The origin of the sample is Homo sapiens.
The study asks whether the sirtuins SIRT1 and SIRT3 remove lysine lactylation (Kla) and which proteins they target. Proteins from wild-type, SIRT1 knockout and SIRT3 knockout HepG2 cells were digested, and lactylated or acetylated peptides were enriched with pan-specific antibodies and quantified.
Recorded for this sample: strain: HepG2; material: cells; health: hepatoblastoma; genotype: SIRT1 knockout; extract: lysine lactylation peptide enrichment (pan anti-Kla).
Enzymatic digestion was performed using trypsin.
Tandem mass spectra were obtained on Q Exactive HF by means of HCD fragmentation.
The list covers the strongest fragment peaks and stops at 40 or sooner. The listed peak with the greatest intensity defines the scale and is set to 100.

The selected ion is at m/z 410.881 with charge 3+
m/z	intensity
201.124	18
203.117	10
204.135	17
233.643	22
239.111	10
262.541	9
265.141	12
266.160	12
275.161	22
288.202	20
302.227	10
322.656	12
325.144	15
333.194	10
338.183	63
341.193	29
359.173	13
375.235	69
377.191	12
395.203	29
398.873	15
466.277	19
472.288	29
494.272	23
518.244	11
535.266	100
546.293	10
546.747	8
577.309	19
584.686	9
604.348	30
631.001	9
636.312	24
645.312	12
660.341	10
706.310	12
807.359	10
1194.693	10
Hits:
#1 K(lac)HGVTTC(cam)SLR | 90%
Monoisotopic mass: 1229.6187 Da
Matched intensity: 52%
Bonds covered: 7 of 9
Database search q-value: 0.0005
Fragment annotation:
y2 288.20
y3 375.24
y4 535.27
y5 636.31
b2 338.18
b3 395.20
b4 494.27
y4-NH3 518.24
b3-H2O 377.19
b5-H2O 577.31
a4 466.28
internal VT 201.12